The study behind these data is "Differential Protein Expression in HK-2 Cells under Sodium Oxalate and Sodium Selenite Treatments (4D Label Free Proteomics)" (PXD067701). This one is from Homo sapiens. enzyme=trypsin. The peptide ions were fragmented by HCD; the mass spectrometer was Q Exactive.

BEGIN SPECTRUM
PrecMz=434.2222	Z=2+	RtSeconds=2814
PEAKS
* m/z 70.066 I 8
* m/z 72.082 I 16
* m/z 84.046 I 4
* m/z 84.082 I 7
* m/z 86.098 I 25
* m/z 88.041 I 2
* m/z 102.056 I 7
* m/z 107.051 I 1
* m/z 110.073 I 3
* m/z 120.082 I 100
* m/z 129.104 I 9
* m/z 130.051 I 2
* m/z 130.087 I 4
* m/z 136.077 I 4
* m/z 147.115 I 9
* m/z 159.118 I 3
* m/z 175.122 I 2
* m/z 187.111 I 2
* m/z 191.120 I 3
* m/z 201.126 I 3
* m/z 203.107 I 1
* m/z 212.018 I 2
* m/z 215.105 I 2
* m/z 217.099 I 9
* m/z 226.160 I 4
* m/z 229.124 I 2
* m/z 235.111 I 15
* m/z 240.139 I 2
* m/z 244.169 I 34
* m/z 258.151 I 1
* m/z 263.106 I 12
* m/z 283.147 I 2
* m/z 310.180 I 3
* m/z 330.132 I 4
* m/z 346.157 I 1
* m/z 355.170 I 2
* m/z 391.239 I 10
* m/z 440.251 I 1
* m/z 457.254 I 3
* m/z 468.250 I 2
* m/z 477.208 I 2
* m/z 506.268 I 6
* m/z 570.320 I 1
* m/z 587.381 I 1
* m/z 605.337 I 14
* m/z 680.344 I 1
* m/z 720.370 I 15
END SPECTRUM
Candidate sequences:
* FDVDFPK (confidence 99%)
Mods: none
Chemical formula: C42H58N8O12
Error: +14.3 ppm
Share of listed intensity explained: 75%
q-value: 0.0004
Protein: DnaJ homolog subfamily B member 11 (DNAJB11, Q9UBS4)
Location: 322-328
Neutral mass: 866.430 Da
Specificity: one end was not made by the enzyme
Order taken from the database: none
Ions assigned: 70.07 is P immonium | 72.08 is V immonium | 84.08 is K-17 immonium | 88.04 is D immonium | 120.08 is F immonium | 129.10 is y1-18 | 130.09 is y1-17 | 147.12 is y1 | 187.11 is internal-DV-28 | 215.11 is internal-DV | 226.16 is y2-18 | 235.11 is a2 | 244.17 is y2 | 263.11 is b2 | 330.13 is internal-DVD | 391.24 is y3 | 477.21 is b4 | 506.27 is y4 | 605.34 is y5 | 720.37 is y6